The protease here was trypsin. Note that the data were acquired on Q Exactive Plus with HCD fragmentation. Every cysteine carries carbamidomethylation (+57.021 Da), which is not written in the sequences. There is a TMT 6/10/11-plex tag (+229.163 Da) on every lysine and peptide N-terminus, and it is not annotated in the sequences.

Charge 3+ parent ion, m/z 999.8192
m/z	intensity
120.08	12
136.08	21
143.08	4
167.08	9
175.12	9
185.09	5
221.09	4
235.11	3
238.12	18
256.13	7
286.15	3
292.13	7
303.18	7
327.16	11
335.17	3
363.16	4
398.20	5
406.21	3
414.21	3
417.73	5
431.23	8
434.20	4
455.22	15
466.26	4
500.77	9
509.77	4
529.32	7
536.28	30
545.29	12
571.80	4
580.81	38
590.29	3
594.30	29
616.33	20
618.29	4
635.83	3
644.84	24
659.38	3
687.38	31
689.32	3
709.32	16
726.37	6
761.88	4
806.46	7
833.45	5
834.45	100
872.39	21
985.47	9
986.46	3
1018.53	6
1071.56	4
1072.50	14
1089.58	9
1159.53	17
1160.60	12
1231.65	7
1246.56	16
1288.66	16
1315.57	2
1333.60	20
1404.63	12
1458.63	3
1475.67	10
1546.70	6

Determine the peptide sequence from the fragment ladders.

The uncharged mass of the precursor at m/z 999.8192 (3+) is 2996.436 Da.

y series, read from the C-terminus, starting from water plus a proton (19.018):
y1 175.12: +156.10 = R
y2 303.18: +128.06 = Q
y3 431.23: +128.05 = Q
y4 594.30: +163.07 = Y
y5 709.32: +115.02 = D
y6 872.39: +163.07 = Y
y7 985.47: +113.08 = L/I
y8 1072.50: +87.03 = S
y9 1159.53: +87.03 = S
y10 1246.56: +87.03 = S
y11 1333.60: +87.04 = S
y12 1404.63: +71.03 = A
y13 1475.67: +71.04 = A
y14 1546.70: +71.03 = A
From the final y ion to the full peptide (MH+): 1450.74 = a gap, left open

Reading the b ions from the N-terminus, with a proton (1.007) as the start:
b? 529.32: +528.31 = possibly L/I + W, after taking off the terminal +229.16 (order not shown)
b? 687.38: +158.06 = possibly A + S, or G + T (order not shown)
b? 834.45: +147.07 = F
b? 1018.53: +184.08 = possibly P + S (order not shown)
b? 1089.58: +71.05 = A
b? 1231.65: +142.07 = tentatively A + A
b? 1288.66: +57.01 = G

From b 1288.66, y 1546.70 and the neutral mass: 163.09 = Y

These steps get as far as [528.31 Da][158.06 Da]F[184.08 Da]A[142.07 Da]GYAAASSSSLYDYQQR, leaving the gaps open. Each L may be isoleucine.

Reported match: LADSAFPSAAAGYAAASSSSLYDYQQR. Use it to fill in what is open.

(tmt)-LAD weighs 528.311, for the gap of 528.31.
SA weighs 158.069, for the gap of 158.06.
PS weighs 184.085, for the gap of 184.08.
AA weighs 142.074, for the gap of 142.07.
The peptide's calculated mass is 2996.435 Da.

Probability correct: 99%
Peak assignments: 120.08 = F immonium | 136.08 = Y immonium | 143.08 = AA internal | 167.08 = PS-H2O internal | 175.12 = y1 | 185.09 = PS internal | 221.09 = GY internal | 235.11 = YA internal | 238.12 = PSA-H2O internal | 256.13 = PSA internal | 286.15 = y2-NH3 | 292.13 = YQ internal | 303.18 = y2 | 327.16 = PSAA internal | 363.16 = AAGY internal | 398.20 = PSAAA internal | 414.21 = y3-NH3 | 431.23 = y3 | 455.22 = PSAAAG internal | 529.32 = b3 | 594.30 = y4 | 687.38 = b5 | 709.32 = y5 | 806.46 = a6 | 834.45 = b6 | 872.39 = y6 | 985.47 = y7 | 1018.53 = b8 | 1071.56 = b9-H2O | 1072.50 = y8 | 1089.58 = b9 | 1159.53 = y9 | 1231.65 = b11 | 1246.56 = y10 | 1288.66 = b12 | 1333.60 = y11 | 1404.63 = y12 | 1458.63 = y13-NH3 | 1475.67 = y13 | 1546.70 = y14